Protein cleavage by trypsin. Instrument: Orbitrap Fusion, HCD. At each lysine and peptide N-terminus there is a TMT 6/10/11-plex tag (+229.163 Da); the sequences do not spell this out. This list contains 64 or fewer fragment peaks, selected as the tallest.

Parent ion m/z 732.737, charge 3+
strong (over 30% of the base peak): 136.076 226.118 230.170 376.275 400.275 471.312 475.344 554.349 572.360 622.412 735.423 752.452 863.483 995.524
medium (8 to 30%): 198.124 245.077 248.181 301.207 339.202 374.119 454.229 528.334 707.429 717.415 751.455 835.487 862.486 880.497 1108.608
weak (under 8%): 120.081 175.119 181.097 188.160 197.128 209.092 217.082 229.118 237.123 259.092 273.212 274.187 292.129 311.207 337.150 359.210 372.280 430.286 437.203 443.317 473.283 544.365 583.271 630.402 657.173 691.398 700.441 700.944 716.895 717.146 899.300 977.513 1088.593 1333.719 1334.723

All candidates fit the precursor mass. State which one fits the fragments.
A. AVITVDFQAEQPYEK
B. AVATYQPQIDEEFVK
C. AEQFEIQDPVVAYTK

AVATYQPQIDEEFVK, labeled B. Series b and y, matched ions: 3 for A, 15 for B and 2 for C.

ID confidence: very strong, 99%
Peak identities:
- 120.081: imm. F
- 136.076: imm. Y
- 198.124: internal-QP-CO
- 217.082: internal-DE-CO
- 226.118: internal-QP
- 229.118: internal-ID
- 230.170: tag ion
- 245.077: internal-DE
- 259.092: internal-EE
- 273.212: a1+
- 292.129: internal-YQ
- 301.207: b1+
- 339.202: internal-PQI
- 372.280: a2+
- 374.119: internal-DEE
- 376.275: y1+
- 400.275: b2+
- 443.317: a3+
- 454.229: internal-PQID
- 471.312: b3+
- 475.344: y2+
- 544.365: a4+
- 554.349: b4-H2O+
- 572.360: b4+
- 583.271: internal-PQIDE
- 622.412: y3+
- 707.429: a5+
- 717.415: b5-H2O+
- 735.423: b5+
- 751.455: y4+
- 835.487: a6+
- 862.486: y5-H2O+
- 863.483: b6+
- 880.497: y5+
- 977.513: y6-H2O+
- 995.524: y6+
- 1088.593: b8+
- 1108.608: y7+
- 1333.719: y9+
- 1334.723: y9+ M+1